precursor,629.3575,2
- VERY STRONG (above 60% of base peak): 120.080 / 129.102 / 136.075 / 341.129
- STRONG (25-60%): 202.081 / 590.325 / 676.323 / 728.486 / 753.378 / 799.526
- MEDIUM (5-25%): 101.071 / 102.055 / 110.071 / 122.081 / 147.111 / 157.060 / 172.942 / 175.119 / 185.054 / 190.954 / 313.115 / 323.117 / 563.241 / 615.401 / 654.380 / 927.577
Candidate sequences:
1. NSEQALELLLK, near certain, 99%
PTMs: none
Precursor mass error: +2.2 ppm
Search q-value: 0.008
From protein: protein-N(pi)-phosphohistidine--D-fructose phosphotransferase (VC_1826, Q9KR21)
Species: Vibrio cholerae
Identified fragments:
- immonium Q, 101.071
- immonium E, 102.055
- y1-H2O, 129.102
- y1, 147.111
- b2-NH3, 185.054
- b2, 202.081
- b3-H2O, 313.115
- y5, 615.401
- y6, 728.486
- y7, 799.526
- y8, 927.577

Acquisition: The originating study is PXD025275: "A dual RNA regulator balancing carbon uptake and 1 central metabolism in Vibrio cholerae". The sample comes from Vibrio cholerae O1 biovar El Tor str. N16961. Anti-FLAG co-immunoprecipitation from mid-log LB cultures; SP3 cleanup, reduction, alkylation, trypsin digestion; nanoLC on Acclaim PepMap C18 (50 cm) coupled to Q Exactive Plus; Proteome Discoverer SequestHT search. Sample conditions: material: cell lysate immunoprecipitate; genotype: wild type with SPA-tagged vcdP over-expression plasmid; treatment: anti-FLAG pull-down; medium: LB; time: mid-log phase. The digestion used trypsin. MS2 spectra: HCD, acquired on Q Exactive Plus.